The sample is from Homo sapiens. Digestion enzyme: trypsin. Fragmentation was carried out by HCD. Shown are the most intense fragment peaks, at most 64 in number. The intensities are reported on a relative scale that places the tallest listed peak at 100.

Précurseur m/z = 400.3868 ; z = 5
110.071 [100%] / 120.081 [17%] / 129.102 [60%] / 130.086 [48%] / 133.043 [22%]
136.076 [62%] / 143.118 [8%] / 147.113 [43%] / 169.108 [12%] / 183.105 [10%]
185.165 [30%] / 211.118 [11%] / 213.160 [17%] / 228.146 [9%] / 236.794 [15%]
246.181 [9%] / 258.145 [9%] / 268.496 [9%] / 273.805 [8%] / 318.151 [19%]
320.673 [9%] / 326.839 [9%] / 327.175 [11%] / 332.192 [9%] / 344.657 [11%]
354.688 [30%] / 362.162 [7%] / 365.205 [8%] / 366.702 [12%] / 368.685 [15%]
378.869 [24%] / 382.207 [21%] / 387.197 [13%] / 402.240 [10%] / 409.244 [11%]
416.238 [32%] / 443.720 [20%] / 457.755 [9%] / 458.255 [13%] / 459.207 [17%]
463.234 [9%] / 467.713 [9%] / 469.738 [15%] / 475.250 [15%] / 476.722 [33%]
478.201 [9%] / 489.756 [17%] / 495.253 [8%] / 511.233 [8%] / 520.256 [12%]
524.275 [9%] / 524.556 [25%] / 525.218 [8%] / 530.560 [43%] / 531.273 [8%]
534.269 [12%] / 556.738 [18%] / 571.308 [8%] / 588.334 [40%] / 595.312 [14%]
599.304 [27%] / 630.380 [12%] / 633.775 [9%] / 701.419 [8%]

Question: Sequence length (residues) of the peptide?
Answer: 17 residues in total.

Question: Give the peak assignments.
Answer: imm H (110.07), imm Y (136.08), y1-H2O (129.10), y1-NH3 (130.09), b14³⁺ (530.56), y1 (147.11), b8²⁺ (476.72), b5 (599.30), imm C(cam) (133.04), y8²⁺ (443.72), b8³⁺ (318.15), b9²⁺ (556.74), b6²⁺ (368.69), y5 (595.31), b2-NH3 (211.12), y3 (409.24), b3²⁺ (183.11), internal PGHAD (478.20), b8-H2O²⁺ (467.71), b11²⁺ (633.78), y2 (246.18), y4 (524.28), b2 (228.15), b3 (365.21), a5 (571.31)

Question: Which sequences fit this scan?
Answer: ARHYAHTDC[+57.0215]PGHADYVK (prob. 0.99)

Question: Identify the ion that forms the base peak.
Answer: The peak at m/z 110.071 comes from imm H, that is, the immonium ion of histidine.